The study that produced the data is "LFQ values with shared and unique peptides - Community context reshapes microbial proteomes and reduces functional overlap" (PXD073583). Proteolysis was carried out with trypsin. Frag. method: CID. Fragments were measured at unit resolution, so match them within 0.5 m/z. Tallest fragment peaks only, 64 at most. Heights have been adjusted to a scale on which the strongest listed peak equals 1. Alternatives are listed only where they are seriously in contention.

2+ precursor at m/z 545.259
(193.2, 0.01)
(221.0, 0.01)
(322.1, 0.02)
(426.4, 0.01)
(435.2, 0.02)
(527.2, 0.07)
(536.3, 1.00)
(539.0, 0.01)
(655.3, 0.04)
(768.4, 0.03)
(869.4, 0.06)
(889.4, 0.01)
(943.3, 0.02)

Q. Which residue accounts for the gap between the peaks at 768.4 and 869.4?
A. A gap of 101.0 fits threonine (T), residue mass 101.0.

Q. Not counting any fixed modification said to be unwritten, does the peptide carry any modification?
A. No modifications to list.

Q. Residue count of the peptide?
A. Number of residues: 9.

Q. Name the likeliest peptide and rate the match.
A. GYTLTDEYK
Match probability: 99%

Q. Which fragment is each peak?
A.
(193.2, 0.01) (?)
(221.0, 0.01) (b2)
(322.1, 0.02) (b3)
(426.4, 0.01) (?)
(435.2, 0.02) (b4)
(527.2, 0.07) (?)
(536.3, 1.00) (precursor-H2O²⁺)
(539.0, 0.01) (?)
(655.3, 0.04) (y5)
(768.4, 0.03) (y6)
(869.4, 0.06) (y7)
(889.4, 0.01) (?)
(943.3, 0.02) (?)

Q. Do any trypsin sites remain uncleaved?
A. None present.